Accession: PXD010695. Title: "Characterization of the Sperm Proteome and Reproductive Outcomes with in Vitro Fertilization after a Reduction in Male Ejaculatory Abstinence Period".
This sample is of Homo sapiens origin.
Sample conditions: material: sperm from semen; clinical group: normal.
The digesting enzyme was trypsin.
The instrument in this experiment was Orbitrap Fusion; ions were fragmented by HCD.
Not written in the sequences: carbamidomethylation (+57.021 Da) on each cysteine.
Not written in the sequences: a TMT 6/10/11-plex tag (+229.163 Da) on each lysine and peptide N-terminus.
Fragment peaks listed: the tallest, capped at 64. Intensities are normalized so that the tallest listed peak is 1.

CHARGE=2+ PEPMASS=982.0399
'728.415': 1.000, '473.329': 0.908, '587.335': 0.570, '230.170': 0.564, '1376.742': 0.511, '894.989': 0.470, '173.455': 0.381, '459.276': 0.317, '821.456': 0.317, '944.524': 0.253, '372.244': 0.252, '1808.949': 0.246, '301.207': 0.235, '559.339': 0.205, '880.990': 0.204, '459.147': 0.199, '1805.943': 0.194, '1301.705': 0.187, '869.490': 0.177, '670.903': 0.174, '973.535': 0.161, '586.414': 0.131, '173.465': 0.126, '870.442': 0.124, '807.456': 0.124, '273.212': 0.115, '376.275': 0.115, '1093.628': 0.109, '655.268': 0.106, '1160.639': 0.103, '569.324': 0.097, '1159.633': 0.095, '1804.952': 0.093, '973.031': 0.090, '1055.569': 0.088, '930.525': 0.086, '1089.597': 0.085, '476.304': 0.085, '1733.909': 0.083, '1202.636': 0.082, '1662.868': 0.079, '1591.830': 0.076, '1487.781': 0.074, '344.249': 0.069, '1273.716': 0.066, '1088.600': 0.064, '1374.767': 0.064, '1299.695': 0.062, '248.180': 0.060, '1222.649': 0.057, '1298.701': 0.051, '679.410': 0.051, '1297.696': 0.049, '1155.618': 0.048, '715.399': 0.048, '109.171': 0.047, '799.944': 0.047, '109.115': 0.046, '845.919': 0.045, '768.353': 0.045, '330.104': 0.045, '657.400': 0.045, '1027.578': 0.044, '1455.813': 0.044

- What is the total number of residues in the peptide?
  A total of 14 residues.

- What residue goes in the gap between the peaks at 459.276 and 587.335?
  gap=128.059; residue=glutamine (Q); residue mass=128.059

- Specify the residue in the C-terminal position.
  Glycine (G).

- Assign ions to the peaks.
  {"y(7)": 1093.63, "y(10) +PGE": 1376.74, "y(12) +SQ": 1591.83, "y(13) +A": 1662.87, "b(1) +A": 301.21, "b(2) +A": 372.24, "b(3) +S": 459.28, "b(4) +Q": 587.34, "b(9)++": 670.90, "b(10) +D": 1455.81, "b(10)++": 728.42, "b(11)++ +W": 821.46, "b(12)++ +F": 894.99, "b(13)++ +V": 944.52, "y(11)-NH3": 1487.78, "b(4)-H2O": 569.32, "a(1)": 273.21, "a(2)": 344.25, "a(4)": 559.34, "parent-H2O++": 973.03, "int(PGELKD)": 869.49, "cleaved tag": 230.17, "parent-H2O++ M+1": 973.54}

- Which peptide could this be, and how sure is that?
  - AASQPGELKDWFVG [0.99]

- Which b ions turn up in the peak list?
  b1, b2, b3, b4, b9, b10, b11, b12 and b13.

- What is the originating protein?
  Carboxypeptidase E (CPE, P16870), residues 165 to 178.